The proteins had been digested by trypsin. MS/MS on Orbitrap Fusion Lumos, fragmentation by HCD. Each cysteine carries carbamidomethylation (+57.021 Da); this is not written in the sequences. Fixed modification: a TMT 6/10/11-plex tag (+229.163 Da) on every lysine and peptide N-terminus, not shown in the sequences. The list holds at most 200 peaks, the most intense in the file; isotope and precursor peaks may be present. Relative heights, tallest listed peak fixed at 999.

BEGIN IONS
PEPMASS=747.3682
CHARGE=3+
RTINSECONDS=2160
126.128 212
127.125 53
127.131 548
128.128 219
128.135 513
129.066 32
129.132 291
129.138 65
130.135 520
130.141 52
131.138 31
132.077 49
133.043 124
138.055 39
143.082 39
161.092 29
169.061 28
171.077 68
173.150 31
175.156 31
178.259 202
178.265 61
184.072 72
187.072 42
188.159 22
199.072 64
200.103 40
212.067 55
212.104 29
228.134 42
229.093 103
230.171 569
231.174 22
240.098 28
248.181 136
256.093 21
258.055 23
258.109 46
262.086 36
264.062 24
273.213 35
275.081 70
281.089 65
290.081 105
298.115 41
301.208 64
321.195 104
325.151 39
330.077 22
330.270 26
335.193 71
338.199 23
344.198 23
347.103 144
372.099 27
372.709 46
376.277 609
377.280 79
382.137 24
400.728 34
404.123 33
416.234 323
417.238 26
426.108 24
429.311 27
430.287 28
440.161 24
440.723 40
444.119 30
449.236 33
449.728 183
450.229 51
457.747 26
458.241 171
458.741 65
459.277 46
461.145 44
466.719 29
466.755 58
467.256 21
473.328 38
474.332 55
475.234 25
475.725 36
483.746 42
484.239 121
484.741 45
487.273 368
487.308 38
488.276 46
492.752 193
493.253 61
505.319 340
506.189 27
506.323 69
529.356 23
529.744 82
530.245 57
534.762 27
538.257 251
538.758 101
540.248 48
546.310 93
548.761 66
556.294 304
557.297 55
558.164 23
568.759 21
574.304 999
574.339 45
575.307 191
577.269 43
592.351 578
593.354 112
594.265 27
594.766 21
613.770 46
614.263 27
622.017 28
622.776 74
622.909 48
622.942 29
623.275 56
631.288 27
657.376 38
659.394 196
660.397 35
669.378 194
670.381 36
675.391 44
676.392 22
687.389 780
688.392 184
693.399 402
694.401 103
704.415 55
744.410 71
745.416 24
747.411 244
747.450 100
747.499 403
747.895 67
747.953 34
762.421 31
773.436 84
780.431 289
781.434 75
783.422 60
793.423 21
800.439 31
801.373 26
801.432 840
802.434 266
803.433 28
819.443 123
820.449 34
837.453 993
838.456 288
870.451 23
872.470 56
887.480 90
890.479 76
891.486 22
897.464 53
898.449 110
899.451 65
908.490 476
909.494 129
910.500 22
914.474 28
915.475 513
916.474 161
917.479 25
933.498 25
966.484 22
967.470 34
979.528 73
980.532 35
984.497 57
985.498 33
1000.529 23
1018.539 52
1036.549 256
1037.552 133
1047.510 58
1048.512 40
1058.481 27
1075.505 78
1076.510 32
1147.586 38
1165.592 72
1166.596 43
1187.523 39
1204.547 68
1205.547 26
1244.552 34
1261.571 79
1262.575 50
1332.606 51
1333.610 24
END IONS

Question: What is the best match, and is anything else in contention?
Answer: ADASLNNCEGAAGSTSEK
Posterior probability: 0.99

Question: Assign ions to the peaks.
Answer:
reporter: 126.128
reporter: 127.125
reporter: 127.131
reporter: 128.128
reporter: 128.135
GA internal: 129.066
reporter: 129.132
reporter: 129.138
reporter: 130.135
reporter: 130.141
reporter: 131.138
C(cam) immonium: 133.043
AA internal: 143.082
DA internal: 187.072
GAA internal: 200.103
LN internal: 228.134
NN internal: 229.093
intact tag: 230.171
intact tag 13C: 231.174
EGA-H2O internal: 240.098
EGA internal: 258.109
CE-CO internal: 262.086
a_1: 273.213
NC internal: 275.081
CE internal: 290.081
b_1: 301.208
y_4-H2O++: 338.199
CEG internal: 347.103
y_1: 376.277
y_1 13C: 377.280
NCE internal: 404.123
b_2: 416.234
b_2 13C: 417.238
a_3: 459.277
NCEG internal: 461.145
b_3: 487.273
y_2-H2O: 487.308
b_3 13C: 488.276
y_2: 505.319
y_2 13C: 506.323
a_4: 546.310
b_4-H2O: 556.294
b_4-H2O 13C: 557.297
b_4: 574.304
y_3-H2O: 574.339
b_4 13C: 575.307
y_3: 592.351
y_3 13C: 593.354
a_5: 659.394
a_5 13C: 660.397
b_5-H2O: 669.378
b_5-H2O 13C: 670.381
y_4-H2O: 675.391
y_4-H2O 13C: 676.392
b_5: 687.389
b_5 13C: 688.392
y_4: 693.399
y_4 13C: 694.401
y_5-H2O: 762.421
a_6: 773.436
y_5: 780.431
y_5 13C: 781.434
b_6-H2O: 783.422
b_6: 801.432
b_6 13C: 802.434
b_6 13C2: 803.433
y_6-H2O: 819.443
y_6-H2O 13C: 820.449
y_6: 837.453
y_6 13C: 838.456
a_7: 887.480
y_7-H2O: 890.479
y_7-H2O 13C: 891.486
b_7-H2O: 897.464
b_7-NH3: 898.449
b_7-NH3 13C: 899.451
y_7: 908.490
y_7 13C: 909.494
y_7 13C2: 910.500
b_7: 915.475
b_7 13C: 916.474
b_7 13C2: 917.479
y_8: 979.528
y_8 13C: 980.532
y_9-H2O: 1018.539
y_9: 1036.549
y_9 13C: 1037.552
a_8: 1047.510
a_8 13C: 1048.512
b_8-NH3: 1058.481
b_8: 1075.505
b_8 13C: 1076.510
y_10-H2O: 1147.586
y_10: 1165.592
y_10 13C: 1166.596
b_9-NH3: 1187.523
b_9: 1204.547
b_9 13C: 1205.547
b_10-NH3: 1244.552
b_10: 1261.571
b_10 13C: 1262.575
b_11: 1332.606
b_11 13C: 1333.610

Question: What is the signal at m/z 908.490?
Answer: m/z 908.490 represents y_7, namely the last 7 residues (AGSTSEK), charge 1+.

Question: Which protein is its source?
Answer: AN1-type zinc finger protein 5 (Zfand5, G3IGW8), residues 69 to 86.